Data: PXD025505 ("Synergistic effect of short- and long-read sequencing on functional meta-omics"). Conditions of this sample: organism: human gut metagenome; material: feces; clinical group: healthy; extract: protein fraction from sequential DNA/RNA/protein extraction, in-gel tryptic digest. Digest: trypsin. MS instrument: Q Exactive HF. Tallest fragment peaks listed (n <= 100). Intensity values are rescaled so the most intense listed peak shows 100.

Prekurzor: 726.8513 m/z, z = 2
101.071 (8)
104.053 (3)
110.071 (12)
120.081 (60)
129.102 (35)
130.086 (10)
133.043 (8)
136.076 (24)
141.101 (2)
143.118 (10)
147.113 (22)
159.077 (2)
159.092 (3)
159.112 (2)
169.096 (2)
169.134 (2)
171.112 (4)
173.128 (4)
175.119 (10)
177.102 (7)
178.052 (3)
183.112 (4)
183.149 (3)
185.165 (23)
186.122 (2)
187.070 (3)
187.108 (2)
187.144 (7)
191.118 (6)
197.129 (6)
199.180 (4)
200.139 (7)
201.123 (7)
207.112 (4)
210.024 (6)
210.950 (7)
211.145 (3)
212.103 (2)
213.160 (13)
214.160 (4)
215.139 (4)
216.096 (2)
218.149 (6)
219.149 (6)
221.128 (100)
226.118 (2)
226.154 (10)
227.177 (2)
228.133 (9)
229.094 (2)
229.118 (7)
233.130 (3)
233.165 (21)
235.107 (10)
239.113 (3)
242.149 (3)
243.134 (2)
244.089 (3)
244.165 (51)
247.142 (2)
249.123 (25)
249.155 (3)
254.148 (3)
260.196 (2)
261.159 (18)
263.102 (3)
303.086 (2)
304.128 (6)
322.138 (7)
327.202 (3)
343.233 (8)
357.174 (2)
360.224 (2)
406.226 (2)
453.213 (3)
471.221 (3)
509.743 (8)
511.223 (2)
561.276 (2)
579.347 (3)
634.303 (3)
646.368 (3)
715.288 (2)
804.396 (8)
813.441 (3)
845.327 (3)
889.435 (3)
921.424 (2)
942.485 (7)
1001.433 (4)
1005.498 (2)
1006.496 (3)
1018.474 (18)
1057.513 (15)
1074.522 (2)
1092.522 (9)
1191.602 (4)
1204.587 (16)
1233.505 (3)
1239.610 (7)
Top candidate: TFFDENNLEVPK
Confidence: very high
PTMs: none | Matched intensity: 45% | Bonds covered: 7 of 11 | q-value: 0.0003 | Residues the ladder does not order: T1-F2, N6-E9
Ions assigned: 147.113 = y1; 244.165 = y2; 343.233 = y3; 813.441 = y7; 942.485 = y8; 1057.513 = y9; 1204.587 = y10; 249.123 = b2; 511.223 = b4; 129.102 = y1-H2O; 130.086 = y1-NH3; 226.154 = y2-H2O; 221.128 = a2; 357.174 = int(NLE); 471.221 = int(ENNL); 120.081 = imm F